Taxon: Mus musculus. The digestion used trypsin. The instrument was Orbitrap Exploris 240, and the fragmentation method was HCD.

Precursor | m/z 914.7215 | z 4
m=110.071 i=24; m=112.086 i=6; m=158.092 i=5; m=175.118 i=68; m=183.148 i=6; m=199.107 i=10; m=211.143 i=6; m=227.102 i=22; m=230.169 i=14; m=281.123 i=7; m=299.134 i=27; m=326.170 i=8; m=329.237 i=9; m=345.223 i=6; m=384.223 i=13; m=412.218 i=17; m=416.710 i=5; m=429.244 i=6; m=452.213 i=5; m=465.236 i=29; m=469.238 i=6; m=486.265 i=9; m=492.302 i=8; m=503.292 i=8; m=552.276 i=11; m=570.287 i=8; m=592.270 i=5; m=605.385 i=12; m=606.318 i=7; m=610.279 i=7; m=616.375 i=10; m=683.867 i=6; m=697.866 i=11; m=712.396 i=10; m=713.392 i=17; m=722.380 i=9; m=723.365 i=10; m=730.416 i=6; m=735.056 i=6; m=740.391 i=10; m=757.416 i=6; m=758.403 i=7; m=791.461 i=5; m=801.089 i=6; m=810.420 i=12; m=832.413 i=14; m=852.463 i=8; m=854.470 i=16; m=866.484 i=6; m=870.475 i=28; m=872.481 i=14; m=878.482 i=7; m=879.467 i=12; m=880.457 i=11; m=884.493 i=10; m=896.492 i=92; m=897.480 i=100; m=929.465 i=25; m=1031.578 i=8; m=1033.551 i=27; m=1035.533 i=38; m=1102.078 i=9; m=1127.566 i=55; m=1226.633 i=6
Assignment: (tmt)-VYLWEDPNSK(tmt)LFDHPEVPTPPESASVSR with an M+1 precursor - long shot, 25%; (tmt)-VYLWEDPN(deam)SK(tmt)LFDHPEVPTPPESASVSR - long shot, 15%; something else - toss-up, 60%
The 1 Da shift has two readings: isotope or deamidation.
Assigned peaks for the first candidate: 175.118 is y1, 606.318 is y6, 832.413 is y8, 416.710 is y8 2+, 929.465 is y9, 465.236 is y9 2+, 1127.566 is y11, 1226.633 is y12, 329.237 is b1, 492.302 is b2, 605.385 is b3, 791.461 is b4, 1035.533 is b6, 1033.551 is b13 2+, 1102.078 is b14 2+, 735.056 is b14 3+, 810.420 is b16 3+, 158.092 is y1-NH3, 281.123 is internal PNS-H2O, 299.134 is internal PNS, 326.170 is internal PEV, 592.270 is internal YLWE, 110.071 is immonium H, 112.086 is immonium R-NH3, 230.169 is whole tag